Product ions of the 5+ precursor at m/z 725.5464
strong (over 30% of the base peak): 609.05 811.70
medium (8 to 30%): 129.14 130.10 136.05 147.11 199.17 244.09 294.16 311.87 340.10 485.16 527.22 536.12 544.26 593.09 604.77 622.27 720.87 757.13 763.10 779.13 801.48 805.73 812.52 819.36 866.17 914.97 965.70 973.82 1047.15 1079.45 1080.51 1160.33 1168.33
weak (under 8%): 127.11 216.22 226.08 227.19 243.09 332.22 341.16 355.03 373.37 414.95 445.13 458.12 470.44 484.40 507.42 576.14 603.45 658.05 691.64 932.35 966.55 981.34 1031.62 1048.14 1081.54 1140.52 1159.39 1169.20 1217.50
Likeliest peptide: SGNADVYENEIPGGQYTNLHFQAHSMGLGNKFK
P(correct): 99%
Modified residues: none; Calculated monoisotopic mass: 3622.6899 Da; Share of listed intensity explained: 45%; Backbone bonds with an ion: 15 of 32; Residues the ladder does not order: S1-D5, Y7-E10, G13-Q15, N18-L19, H20-H24, S25-M26, G27-L28, N30-K31
Peaks accounted for: Y immonium 136.05, y_1 147.11, y_2 294.16, b_4-H2O 311.87, b_5 445.13, y_4 536.12, b_6 544.26, y_5-NH3 576.14, y_5 593.09, y_7 763.10, y_21+++ 779.13, y_14++ 801.48, y_22+++ 811.70, y_16++ 914.97, b_9-H2O 932.35, y_17++ 965.70, y_9 981.34, y_18++ 1047.15, b_10 1079.45, y_21++ 1168.33

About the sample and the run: Material from Xenopus laevis was analysed. Digest: trypsin. Acquired on Orbitrap Fusion with HCD. Fragment m/z values are accurate only to about 0.5.